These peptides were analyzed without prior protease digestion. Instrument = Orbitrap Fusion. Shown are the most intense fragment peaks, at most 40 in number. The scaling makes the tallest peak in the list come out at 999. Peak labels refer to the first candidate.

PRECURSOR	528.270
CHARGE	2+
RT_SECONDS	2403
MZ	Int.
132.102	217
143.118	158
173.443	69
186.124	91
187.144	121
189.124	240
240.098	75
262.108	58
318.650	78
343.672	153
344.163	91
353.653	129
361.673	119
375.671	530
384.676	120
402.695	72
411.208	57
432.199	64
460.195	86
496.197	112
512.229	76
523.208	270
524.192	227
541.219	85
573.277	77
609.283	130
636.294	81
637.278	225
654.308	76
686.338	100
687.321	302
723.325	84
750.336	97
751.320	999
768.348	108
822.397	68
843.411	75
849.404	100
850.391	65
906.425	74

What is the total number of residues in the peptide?
Its length is 9 residues.

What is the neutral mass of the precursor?
The expression (m/z − 1.00728) × 2 evaluates to 1054.525 Da.

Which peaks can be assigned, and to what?
132.102 y1 +L, 189.124 y2 +G, 541.219 b4, 654.308 b5 +L, 768.348 b6 +N, 384.676 b6++, 240.098 b2-NH3, 523.208 b4-H2O, 524.192 b4-NH3, 262.108 b4-H2O++, 636.294 b5-H2O, 637.278 b5-NH3, 318.650 b5-H2O++, 750.336 b6-H2O, 751.320 b6-NH3, 375.671 b6-H2O++, 849.404 b7-H2O, 850.391 b7-NH3, 906.425 b8-H2O, 512.229 internal-M[Oxidation]HLN

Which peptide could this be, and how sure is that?
QQM[Oxidation]HLNVGL
Certainty: confident
Other possibilities: none